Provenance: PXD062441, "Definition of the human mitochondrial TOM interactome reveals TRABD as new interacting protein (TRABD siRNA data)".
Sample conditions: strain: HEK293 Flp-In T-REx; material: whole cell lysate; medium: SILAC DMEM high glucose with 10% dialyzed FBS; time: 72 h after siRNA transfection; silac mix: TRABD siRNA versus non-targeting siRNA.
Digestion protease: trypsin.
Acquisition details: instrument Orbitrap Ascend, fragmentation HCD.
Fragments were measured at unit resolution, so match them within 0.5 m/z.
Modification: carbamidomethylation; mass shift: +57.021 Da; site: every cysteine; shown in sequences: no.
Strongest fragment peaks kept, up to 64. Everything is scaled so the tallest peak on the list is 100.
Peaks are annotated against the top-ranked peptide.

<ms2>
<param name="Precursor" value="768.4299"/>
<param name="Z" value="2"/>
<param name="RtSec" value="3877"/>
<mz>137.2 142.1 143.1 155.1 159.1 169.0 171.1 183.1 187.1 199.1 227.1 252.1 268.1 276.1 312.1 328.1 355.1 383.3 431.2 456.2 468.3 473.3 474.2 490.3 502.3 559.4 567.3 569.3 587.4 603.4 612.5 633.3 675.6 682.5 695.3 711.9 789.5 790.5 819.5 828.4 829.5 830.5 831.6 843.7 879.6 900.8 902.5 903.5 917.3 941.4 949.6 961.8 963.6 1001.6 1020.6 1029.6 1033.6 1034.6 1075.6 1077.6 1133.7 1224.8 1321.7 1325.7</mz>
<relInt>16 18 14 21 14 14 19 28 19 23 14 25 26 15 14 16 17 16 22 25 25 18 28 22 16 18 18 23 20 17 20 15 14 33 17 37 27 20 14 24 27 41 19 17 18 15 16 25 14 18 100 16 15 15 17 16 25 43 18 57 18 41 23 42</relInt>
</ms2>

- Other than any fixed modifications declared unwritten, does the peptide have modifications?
  Yes. To be listed: a heavy SILAC label on K14.

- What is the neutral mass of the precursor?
  It comes to 1534.845 Da, via (m/z − 1.00728) × 2.

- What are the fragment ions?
  155.1 is y1; 268.1 is y2; 383.3 is y3; 949.6 is y8; 1020.6 is y9; 1077.6 is y10; 1224.8 is y11; 1325.7 is y12; 711.9 is y13(2+); 312.1 is b3; 587.4 is b6; 941.4 is b9; 137.2 is y1-18; 569.3 is b6-18; 183.1 is a2; 431.2 is a4; 559.4 is a6

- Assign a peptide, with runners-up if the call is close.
  LPTFGAPEQLVDLK[Label:13C(6)15N(2)]
Chance of being right: 99%
Runners-up: none found